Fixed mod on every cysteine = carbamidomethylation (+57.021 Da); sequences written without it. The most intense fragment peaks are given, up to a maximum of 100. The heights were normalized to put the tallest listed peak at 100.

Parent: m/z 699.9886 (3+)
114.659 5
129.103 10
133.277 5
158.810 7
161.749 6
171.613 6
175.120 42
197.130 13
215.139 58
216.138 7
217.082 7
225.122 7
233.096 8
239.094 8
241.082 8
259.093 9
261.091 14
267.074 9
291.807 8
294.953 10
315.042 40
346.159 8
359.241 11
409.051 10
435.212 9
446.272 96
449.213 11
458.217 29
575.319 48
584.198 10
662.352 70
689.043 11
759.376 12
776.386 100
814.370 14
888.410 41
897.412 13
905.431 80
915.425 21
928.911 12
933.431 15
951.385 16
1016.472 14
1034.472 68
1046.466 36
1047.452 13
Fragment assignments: y1 +R 175.120 | y3 +AL 359.241 | y4 +S 446.272 | y5 +E 575.319 | y6 +S 662.352 | y7 +N 776.386 | y8 +E 905.431 | y9 +E 1034.472 | b8 933.431 | y3-NH3 2+ 171.613 | y7-NH3 759.376 | y8-NH3 888.410 | y9-H2O 1016.472 | b2-H2O 225.122 | b7-H2O 814.370 | b8-H2O 915.425 | b8-H2O 2+ 458.217 | b9-H2O 1046.466 | b9-NH3 1047.452 | a2 215.139 | internal-DT 217.082 | internal-TM 233.096 | internal-EE-H2O 241.082 | internal-EE 259.093 | internal-ME 261.091
Top hit: [+42.0106]-LSSKMQDTMEENSESALR 99%
PTMs: acetylation on the N-terminus
Chemical formula: C83H140N24O35S2
Theoretical neutral mass: 2096.9354 Da
Precursor mass error: +4.1 ppm
Share of listed intensity explained: 78%
From protein: Tyrosine-protein phosphatase non-receptor type 2 (PTPN2, P17706)
Protein positions: 333-350
Observed mass: 2096.944 Da

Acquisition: The analysed material came from Homo sapiens. Fragmentation method: HCD.